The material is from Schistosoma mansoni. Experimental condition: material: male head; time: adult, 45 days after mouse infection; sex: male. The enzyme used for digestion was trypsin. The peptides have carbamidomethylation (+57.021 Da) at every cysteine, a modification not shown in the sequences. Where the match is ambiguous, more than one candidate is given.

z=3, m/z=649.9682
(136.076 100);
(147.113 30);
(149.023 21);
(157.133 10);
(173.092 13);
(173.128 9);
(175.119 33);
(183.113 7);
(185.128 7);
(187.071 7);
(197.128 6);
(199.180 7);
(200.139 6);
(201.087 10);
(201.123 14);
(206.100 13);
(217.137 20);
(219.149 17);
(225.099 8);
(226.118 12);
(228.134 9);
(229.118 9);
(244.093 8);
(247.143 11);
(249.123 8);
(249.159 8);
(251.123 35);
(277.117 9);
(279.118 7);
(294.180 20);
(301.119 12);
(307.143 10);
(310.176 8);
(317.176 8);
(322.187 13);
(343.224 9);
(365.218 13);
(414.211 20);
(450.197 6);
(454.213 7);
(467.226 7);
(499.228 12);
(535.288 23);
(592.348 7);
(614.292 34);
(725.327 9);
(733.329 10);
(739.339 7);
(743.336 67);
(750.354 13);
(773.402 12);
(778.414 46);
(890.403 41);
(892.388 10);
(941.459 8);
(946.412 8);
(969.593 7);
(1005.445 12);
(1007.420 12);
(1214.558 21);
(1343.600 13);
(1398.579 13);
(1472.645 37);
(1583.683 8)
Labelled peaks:
  147.113 y1 +K
  294.180 y2 +F
  365.218 y3 +A
  183.113 y3 2+
  592.348 y5 +NL
  778.414 y7 +GE
  941.459 y8 +Y
  414.211 b3 +LYH
  251.123 b4 2+ +S
  892.388 b7 +NYN
  1007.420 b8 +D
  1583.683 b13
  249.159 a2
  136.076 imm. Y
Top candidate: LYHSNYNDYGENLAFK [99%]
Modified residues: none; Molecular formula: C89H122N22O28; Precursor error: +1.5 ppm; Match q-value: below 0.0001; Residues whose order the peaks leave open: L1-H3, N5-N7, G10-E11, N12-L13